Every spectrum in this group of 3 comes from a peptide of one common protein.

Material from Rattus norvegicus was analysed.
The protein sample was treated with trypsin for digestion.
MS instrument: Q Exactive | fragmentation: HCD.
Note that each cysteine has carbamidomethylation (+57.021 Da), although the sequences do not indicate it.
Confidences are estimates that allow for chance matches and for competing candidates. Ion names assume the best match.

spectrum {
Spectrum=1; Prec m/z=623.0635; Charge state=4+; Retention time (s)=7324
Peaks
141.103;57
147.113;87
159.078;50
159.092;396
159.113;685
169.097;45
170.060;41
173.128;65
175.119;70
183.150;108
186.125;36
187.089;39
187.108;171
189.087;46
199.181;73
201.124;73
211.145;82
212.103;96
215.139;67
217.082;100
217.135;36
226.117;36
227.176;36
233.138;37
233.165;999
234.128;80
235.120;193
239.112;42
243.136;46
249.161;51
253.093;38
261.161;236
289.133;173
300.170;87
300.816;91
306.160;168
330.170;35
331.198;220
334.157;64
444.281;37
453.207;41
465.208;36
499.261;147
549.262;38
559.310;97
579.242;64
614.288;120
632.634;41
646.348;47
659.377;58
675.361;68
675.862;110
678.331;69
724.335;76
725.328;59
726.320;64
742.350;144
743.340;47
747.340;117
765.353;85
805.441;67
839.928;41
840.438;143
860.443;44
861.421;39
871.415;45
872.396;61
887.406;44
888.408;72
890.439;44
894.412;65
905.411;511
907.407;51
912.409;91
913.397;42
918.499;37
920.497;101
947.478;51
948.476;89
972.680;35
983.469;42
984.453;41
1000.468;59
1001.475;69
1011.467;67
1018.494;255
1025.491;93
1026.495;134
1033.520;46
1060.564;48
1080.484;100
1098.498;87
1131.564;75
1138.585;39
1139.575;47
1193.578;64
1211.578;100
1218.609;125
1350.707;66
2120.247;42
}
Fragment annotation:
mz,ion
147.113,y1
499.261,y4
614.288,y5
742.350,y6
905.411,y7
453.207,y7^2
1018.494,y8
1131.564,y9
1218.609,y10
948.476,y16^2
632.634,y16^3
261.161,b2
724.335,y6-H2O
725.328,y6-NH3
887.406,y7-H2O
1000.468,y8-H2O
1001.475,y8-NH3
233.165,a2
465.208,internal PHTE
159.092,imm. W
Call: FLWFPHTENVSIIYQDHTNK
Probability correct: 0.99

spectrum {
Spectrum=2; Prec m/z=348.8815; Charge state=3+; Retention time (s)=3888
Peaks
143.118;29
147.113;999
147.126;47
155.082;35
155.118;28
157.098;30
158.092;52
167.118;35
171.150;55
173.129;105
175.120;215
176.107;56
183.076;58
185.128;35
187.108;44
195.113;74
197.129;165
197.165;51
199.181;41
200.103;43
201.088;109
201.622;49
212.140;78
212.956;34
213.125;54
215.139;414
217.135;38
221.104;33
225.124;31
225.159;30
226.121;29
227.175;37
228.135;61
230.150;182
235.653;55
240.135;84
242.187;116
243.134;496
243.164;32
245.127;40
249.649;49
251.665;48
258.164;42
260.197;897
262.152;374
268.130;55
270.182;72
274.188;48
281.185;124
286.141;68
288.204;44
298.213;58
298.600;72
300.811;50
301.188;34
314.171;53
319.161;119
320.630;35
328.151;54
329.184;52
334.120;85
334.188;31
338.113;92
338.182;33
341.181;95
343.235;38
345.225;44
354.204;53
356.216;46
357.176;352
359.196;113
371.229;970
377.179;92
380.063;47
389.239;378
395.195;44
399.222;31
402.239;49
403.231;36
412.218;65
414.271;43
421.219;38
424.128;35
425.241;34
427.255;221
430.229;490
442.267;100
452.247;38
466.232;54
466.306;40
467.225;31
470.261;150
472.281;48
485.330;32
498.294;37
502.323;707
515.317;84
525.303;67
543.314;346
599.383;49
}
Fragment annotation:
mz,ion
147.113,y1
260.197,y2
389.239,y3
502.323,y4
251.665,y4^2
230.150,b2
359.196,b3
430.229,b4
543.314,b5
242.187,y2-H2O
371.229,y3-H2O
212.140,b2-H2O
213.125,b2-NH3
341.181,b3-H2O
412.218,b4-H2O
525.303,b5-H2O
515.317,a5
183.076,internal EA-H2O
185.128,internal AL
199.181,internal LL-CO
201.088,internal EA
215.139,internal LE-CO
225.124,internal LE-H2O
227.175,internal LL
243.134,internal LE
298.213,internal ALL
314.171,internal EAL
329.184,internal KEA
356.216,internal LLE
427.255,internal EALL
442.267,internal KEAL
Call: TKEALLELK
Probability correct: 0.99

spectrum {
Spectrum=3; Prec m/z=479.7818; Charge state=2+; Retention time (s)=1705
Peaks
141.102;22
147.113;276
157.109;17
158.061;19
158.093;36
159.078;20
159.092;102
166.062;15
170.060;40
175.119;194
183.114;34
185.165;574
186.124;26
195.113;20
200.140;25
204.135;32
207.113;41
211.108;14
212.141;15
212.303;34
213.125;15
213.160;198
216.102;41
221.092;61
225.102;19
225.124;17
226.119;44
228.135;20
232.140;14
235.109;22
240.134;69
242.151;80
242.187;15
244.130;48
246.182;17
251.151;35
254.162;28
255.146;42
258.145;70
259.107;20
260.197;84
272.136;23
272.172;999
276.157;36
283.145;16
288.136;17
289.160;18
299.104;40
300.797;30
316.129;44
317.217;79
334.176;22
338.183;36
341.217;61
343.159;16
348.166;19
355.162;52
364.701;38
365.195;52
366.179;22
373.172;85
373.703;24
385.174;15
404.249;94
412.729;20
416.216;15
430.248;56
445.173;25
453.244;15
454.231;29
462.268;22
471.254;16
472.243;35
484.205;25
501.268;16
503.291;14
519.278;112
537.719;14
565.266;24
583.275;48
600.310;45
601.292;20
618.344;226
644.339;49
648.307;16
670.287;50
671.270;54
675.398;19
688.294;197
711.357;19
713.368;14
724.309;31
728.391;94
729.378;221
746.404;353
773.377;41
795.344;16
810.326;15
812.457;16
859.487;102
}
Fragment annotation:
mz,ion
147.113,y1
276.157,y2
404.249,y3
519.278,y4
618.344,y5
746.404,y6
373.703,y6^2
859.487,y7
430.248,y7^2
213.160,b2
341.217,b3
812.457,b7
258.145,y2-H2O
501.268,y4-H2O
728.391,y6-H2O
729.378,y6-NH3
364.701,y6-H2O^2
365.195,y6-NH3^2
185.165,a2
200.140,internal QV-CO
228.135,internal QV
242.151,internal LQ
244.130,internal DK
343.159,internal QVD
355.162,internal DKE-H2O
373.172,internal DKE
471.254,internal QVDK
472.243,internal VDKE
Call: VLQVDKEK
Probability correct: 0.99

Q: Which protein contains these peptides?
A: L-gulonolactone oxidase (Gulo, P10867).

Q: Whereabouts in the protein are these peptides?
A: VLQVDKEK (75-82), FLWFPHTENVSIIYQDHTNK (218-237), TKEALLELK (316-324).

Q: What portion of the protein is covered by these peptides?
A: 8% coverage, from 37 of 440 residues.